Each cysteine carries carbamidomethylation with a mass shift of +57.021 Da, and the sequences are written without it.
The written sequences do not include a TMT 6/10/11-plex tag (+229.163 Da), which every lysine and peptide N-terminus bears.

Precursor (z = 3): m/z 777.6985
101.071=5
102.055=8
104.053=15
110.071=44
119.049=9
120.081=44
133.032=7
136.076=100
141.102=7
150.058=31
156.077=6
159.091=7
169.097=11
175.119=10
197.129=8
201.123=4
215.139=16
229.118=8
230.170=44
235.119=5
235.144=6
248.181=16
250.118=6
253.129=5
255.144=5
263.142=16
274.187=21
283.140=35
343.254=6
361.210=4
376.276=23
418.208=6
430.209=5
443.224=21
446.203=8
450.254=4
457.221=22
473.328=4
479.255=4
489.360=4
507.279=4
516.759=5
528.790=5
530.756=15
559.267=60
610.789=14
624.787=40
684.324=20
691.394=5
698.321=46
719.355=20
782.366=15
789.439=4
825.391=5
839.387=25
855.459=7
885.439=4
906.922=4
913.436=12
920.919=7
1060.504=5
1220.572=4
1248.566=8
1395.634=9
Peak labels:
150.058	y1 +M
263.142	y2 +L
450.254	b2 +GY
507.279	b3 +G
719.355	b5 +PD
913.436	b7 +GH
457.221	b7^2
1060.504	b8 +F
530.756	b8^2
559.267	b9^2 +G
1248.566	b10 +M
624.787	b10^2
1395.634	b11 +F
698.321	b11^2
782.366	b13^2 +PA
920.919	b15^2 +NY
885.439	a7
1220.572	a10
141.102	internal PA-CO
169.097	internal PA
201.123	internal VE-CO
229.118	internal VE
283.140	internal PAN
430.209	internal FPAN
446.203	internal PANY
102.055	immonium E
104.053	immonium M
110.071	immonium H
120.081	immonium F
136.076	immonium Y
230.170	intact tag
First choice: GYGPDGHFGMFPANYVELM
Reliability: almost certain
Lower-ranked matches: nothing close
Molecular formula: C105[13C]4H152N23[15N]O29S2
Cleavages seen: 12 of 18

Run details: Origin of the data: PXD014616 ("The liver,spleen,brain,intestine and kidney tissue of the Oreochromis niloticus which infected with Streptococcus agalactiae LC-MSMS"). The sample under study is from Oreochromis niloticus niloticus. Recorded for this sample: fraction: 10. enzyme=trypsin. Instrument: Q Exactive; fragmentation: HCD.